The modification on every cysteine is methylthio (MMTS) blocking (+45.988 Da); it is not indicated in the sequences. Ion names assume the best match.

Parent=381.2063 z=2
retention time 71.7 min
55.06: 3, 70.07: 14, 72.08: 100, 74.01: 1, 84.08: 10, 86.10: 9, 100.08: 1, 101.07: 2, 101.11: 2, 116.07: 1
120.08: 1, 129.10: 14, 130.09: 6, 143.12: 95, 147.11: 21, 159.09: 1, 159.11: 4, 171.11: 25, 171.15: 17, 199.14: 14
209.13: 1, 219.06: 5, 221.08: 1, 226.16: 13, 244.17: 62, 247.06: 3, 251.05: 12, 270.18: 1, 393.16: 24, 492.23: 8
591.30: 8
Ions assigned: y(1) +K 147.11; y(2) +P 244.17; y(3) +C 393.16; y(4) +V 492.23; y(5) +V 591.30; b(2) +AV 171.11; b(3) +V 270.18; y(1)-18 129.10; y(1)-17 130.09; y(2)-18 226.16; a(2) 143.12; int VV-28 171.15; int VV 199.14; int CP-28 219.06; int CP 247.06; P immonium 70.07; V immonium 72.08; K-17 immonium 84.08; K immonium 101.11
First choice: AVVVCPK (prob. 99%)
Elemental formula: C33H60N8O8S2 | Error: +0.6 ppm | Backbone bonds with an ion: 5 of 6 | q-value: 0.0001 | Protein: Heterogeneous nuclear ribonucleoprotein U (HNRNPU, Q00839) | Position in protein: 603-609 | Precursor neutral mass: 760.398 Da | Order taken from the database: A1-V2

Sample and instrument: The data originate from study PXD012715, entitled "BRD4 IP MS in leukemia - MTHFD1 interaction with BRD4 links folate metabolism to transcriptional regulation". Organism of origin: Homo sapiens. Sample details: material: nuclear extract of leukemia cells; treatment: anti-BRD4 pull-down; extract: BRD4 immunopurification, on-bead digest. The digestion used trypsin. Mass spectrometer Q Exactive, fragmentation HCD.